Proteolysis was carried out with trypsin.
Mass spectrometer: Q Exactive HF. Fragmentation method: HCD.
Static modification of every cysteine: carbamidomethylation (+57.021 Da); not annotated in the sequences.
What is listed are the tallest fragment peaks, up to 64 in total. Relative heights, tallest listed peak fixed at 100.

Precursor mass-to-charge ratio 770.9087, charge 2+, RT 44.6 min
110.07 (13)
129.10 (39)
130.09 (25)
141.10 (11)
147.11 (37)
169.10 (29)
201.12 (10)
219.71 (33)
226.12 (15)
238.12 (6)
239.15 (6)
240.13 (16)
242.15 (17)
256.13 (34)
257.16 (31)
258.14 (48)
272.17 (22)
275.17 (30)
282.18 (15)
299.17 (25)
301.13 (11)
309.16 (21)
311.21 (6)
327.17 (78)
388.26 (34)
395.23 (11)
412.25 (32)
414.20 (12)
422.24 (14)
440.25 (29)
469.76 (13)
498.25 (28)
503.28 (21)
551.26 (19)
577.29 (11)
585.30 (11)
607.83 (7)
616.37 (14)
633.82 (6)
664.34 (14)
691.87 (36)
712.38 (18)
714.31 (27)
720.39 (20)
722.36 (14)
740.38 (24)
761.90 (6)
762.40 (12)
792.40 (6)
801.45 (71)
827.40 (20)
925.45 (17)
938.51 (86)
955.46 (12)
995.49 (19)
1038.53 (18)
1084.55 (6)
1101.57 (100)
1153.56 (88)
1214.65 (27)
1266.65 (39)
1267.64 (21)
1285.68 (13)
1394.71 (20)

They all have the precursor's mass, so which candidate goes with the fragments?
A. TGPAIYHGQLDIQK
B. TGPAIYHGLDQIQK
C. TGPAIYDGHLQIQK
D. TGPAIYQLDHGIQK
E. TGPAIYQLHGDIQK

Answer: A (TGPAIYHGQLDIQK). Matched b and y ions by option: 25 for A, 21 for B, 19 for C, 19 for D and 21 for E.

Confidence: 99%
Labelled peaks: [(147.11, "y1 +K"), (275.17, "y2 +Q"), (388.26, "y3 +I"), (503.28, "y4 +D"), (616.37, "y5 +L"), (801.45, "y7 +GQ"), (938.51, "y8 +H"), (469.76, "y8++"), (1101.57, "y9 +Y"), (1214.65, "y10 +I"), (607.83, "y10++"), (1285.68, "y11 +A"), (691.87, "y12++ +P"), (720.39, "y13++ +G"), (256.13, "b3 +TGP"), (327.17, "b4 +A"), (440.25, "b5 +I"), (740.38, "b7 +YH"), (925.45, "b9 +GQ"), (1038.53, "b10 +L"), (1153.56, "b11 +D"), (577.29, "b11++"), (1266.65, "b12 +I"), (633.82, "b12++"), (1394.71, "b13 +Q"), (129.10, "y1-H2O"), (130.09, "y1-NH3"), (257.16, "y2-H2O"), (258.14, "y2-NH3"), (1084.55, "y9-NH3"), (238.12, "b3-H2O"), (309.16, "b4-H2O"), (422.24, "b5-H2O"), (585.30, "b6-H2O"), (722.36, "b7-H2O"), (299.17, "a4"), (412.25, "a5"), (712.38, "a7"), (761.90, "p-H2O++"), (762.40, "p-NH3++"), (141.10, "int. PA-CO"), (169.10, "int. PA"), (226.12, "int. GPA"), (242.15, "int. QL"), (282.18, "int. PAI"), (301.13, "int. YH"), (110.07, "imm. H")]